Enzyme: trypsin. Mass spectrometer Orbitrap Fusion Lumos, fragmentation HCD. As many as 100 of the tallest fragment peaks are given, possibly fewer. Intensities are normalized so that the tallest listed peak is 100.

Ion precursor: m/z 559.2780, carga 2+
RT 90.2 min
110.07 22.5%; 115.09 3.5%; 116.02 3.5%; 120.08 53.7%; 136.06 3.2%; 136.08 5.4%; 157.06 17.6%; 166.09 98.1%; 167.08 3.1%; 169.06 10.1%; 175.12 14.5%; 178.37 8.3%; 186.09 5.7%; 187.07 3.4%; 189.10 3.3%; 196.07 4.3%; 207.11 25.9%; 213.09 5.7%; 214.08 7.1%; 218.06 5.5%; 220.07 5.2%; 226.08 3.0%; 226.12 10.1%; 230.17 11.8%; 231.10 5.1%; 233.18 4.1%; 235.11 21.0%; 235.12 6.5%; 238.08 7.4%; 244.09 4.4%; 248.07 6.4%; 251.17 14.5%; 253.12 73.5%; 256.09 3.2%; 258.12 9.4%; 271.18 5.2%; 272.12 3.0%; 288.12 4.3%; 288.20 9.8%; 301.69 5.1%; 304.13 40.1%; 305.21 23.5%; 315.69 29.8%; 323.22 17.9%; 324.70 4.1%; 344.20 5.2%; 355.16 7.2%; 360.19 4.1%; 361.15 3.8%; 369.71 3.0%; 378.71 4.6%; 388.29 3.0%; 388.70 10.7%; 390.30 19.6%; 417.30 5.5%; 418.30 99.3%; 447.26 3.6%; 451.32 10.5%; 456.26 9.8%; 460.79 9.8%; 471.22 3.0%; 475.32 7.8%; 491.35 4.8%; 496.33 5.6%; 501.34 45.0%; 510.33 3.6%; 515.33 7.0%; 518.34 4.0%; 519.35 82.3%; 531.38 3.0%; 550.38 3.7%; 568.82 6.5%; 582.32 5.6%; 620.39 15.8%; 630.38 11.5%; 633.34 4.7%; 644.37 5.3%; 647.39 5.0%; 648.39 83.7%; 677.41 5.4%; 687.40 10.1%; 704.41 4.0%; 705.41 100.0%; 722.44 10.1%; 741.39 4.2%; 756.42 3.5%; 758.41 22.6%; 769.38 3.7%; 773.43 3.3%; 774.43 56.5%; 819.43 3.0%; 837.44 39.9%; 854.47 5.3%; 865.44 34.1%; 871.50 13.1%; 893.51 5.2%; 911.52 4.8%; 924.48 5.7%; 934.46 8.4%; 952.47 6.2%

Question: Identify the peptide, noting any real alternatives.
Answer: (tmtpro)-LTEGC(cam)SF
P(correct): 98%
Other possibilities: -

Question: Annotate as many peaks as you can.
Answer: 705.41 = b4 | 418.30 = b1 | 166.09 = y1 | 648.39 = b3 | 519.35 = b2 | 253.12 = y2 | 120.08 = immonium F | 501.34 = b2-H2O | 837.44 = a5 | 865.44 = b5 | 305.21 = tag ion | 235.11 = y2-H2O | 390.30 = a1 | 620.39 = a3 | 630.38 = b3-H2O | 687.40 = b4-H2O | 169.06 = int EG-H2O | 934.46 = b6-H2O | 248.07 = int C(cam)S | 952.47 = b6 | 213.09 = int TE-H2O | 924.48 = a6 | 218.06 = int GC(cam) | 677.41 = a4 | 220.07 = int C(cam)S-CO | 231.10 = int TE | 491.35 = a2 | 288.12 = int TEG | 187.07 = int EG

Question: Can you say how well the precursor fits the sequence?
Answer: Referenced to the computed m/z of 559.2796, the error is -2.8 ppm.

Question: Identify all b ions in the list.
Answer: b1, b2, b3, b4, b5 and b6.